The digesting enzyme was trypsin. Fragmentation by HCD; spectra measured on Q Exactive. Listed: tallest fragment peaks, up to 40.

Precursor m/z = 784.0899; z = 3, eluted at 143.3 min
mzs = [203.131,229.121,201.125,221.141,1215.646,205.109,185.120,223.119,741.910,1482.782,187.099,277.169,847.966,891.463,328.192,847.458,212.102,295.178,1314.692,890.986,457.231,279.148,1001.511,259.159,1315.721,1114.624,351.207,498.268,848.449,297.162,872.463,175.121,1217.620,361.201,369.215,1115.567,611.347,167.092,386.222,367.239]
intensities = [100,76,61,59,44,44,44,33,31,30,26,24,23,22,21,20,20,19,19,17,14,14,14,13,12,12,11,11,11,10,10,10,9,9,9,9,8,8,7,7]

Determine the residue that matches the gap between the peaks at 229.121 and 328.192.
The match is valine (V): gap 99.071, residue mass 99.068.

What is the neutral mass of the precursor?
By the relation M = (m/z − 1.00728) × 3, M is 2349.248 Da.

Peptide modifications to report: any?
No, none.

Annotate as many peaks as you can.
175.121 (y1); 361.201 (y2); 498.268 (y3); 611.347 (y4); 872.463 (y6); 1001.511 (y7); 1215.646 (y9); 1314.692 (y10); 1482.782 (y12); 741.910 (y12²⁺); 847.458 (y14²⁺); 890.986 (y15²⁺); 229.121 (b2); 328.192 (b3); 457.231 (b4); 201.125 (a2); 369.215 (int PAVT); 847.966 (y14²⁺ 13C)

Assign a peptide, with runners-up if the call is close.
DLVEISPNPAVTLENFLHWR
Est. probability: 0.99

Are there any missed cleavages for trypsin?
None.

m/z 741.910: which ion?
m/z 741.910 is identified as y12²⁺, representing the last 12 residues (PAVTLENFLHWR), charge 2+.

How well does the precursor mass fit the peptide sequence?
The expected m/z is 784.0779, making the error +15.4 ppm.

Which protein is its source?
Disintegrin and metalloproteinase domain-containing protein 15 (ADAM15, Q13444), residues 269 to 288.